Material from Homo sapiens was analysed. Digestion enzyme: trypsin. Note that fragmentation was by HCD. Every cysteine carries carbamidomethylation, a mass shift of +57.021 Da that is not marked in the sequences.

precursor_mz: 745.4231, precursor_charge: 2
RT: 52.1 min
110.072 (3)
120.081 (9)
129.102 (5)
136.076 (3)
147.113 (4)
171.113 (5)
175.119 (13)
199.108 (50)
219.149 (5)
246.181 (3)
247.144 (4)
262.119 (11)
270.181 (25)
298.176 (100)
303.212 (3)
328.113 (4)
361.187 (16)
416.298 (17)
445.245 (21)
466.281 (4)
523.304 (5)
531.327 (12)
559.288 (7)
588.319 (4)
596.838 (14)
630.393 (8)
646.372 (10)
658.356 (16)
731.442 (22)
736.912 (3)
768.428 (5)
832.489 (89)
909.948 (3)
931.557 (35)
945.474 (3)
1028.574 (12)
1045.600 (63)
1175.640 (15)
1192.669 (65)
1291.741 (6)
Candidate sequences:
#1 [+42.0106]-GVVFNVTTVDLKR, high, 99%
Calculated mass: 1488.8300 Da; Explained intensity: 95%; Species: Homo sapiens
What each peak is:
120.081  F immonium
171.113  a_2
175.119  y_1
199.108  b_2
219.149  int(VF-CO)
247.144  int(VF)
262.119  int(FN)
270.181  a_3
298.176  b_3
303.212  y_2
361.187  int(VFN)
416.298  y_3
445.245  b_4
466.281  y_8^2
523.304  y_9^2
531.327  y_4
559.288  b_5
588.319  y_10-NH3^2
596.838  y_10^2
630.393  y_5
646.372  y_11^2
658.356  b_6
731.442  y_6
736.912  prec-NH3^2
832.489  y_7
931.557  y_8
1028.574  y_9-NH3
1045.600  y_9
1175.640  y_10-NH3
1192.669  y_10
1291.741  y_11